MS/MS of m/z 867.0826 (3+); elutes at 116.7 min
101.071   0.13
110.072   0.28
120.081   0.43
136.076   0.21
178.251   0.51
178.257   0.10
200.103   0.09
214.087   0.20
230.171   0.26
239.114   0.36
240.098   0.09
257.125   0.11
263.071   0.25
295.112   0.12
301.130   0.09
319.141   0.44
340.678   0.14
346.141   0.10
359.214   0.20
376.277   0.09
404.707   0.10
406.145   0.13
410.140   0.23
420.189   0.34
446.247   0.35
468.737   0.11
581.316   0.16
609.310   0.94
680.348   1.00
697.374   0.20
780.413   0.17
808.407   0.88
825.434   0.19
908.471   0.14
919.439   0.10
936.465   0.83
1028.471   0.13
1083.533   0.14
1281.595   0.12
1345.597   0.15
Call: (+229.16)-ESYAQQFM(+15.99)DIIGSSTYITHY
Conf.: very high
Not ruled out: n/a
Modified residues: a TMT 6/10/11-plex tag on the N-terminus and oxidation on M8
Calculated monoisotopic mass: 2598.2151 Da
Precursor mass error: +4.2 ppm
Share of listed intensity explained: 81%
Cleavages seen: 11 of 19
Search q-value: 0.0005
From protein: Formate dehydrogenase (Dhaf_1509, B8FP36)
Position in protein: 150-169
Species: Desulfitobacterium hafniense
Precursor neutral mass: 2598.226 Da
Termini: one end was not made by the enzyme
Ions assigned:
101.071   0.13 = Imm-Q
110.072   0.28 = Imm-H
120.081   0.43 = Imm-F
136.076   0.21 = Imm-Y
178.251   0.51 = unassigned
178.257   0.10 = unassigned
200.103   0.09 = int(AQ)
214.087   0.20 = unassigned
230.171   0.26 = whole tag
239.114   0.36 = int(TH)
240.098   0.09 = unassigned
257.125   0.11 = int(QQ)
263.071   0.25 = int(M(+15.99)D)
295.112   0.12 = int(FM(+15.99))
301.130   0.09 = y2-H2O
319.141   0.44 = y2
340.678   0.14 = unassigned
346.141   0.10 = unassigned
359.214   0.20 = b1
376.277   0.09 = unassigned
404.707   0.10 = unassigned
406.145   0.13 = unassigned
410.140   0.23 = int(FM(+15.99)D)
420.189   0.34 = y3
446.247   0.35 = b2
468.737   0.11 = unassigned
581.316   0.16 = a3
609.310   0.94 = b3
680.348   1.00 = b4
697.374   0.20 = unassigned
780.413   0.17 = a5
808.407   0.88 = b5
825.434   0.19 = unassigned
908.471   0.14 = a6
919.439   0.10 = b6-NH3
936.465   0.83 = b6
1028.471   0.13 = y9
1083.533   0.14 = b7
1281.595   0.12 = b9-CH4SO
1345.597   0.15 = b9

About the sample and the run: The biological source of the sample is Desulfitobacterium hafniense DCB-2. Conditions of this sample: strain: DCB-2; material: cells; extract: OFF-Gel peptide fraction; fraction: 01. Proteins were subjected to digestion with trypsin. For these measurements the instrument was Orbitrap Fusion Lumos and fragmentation was done by HCD.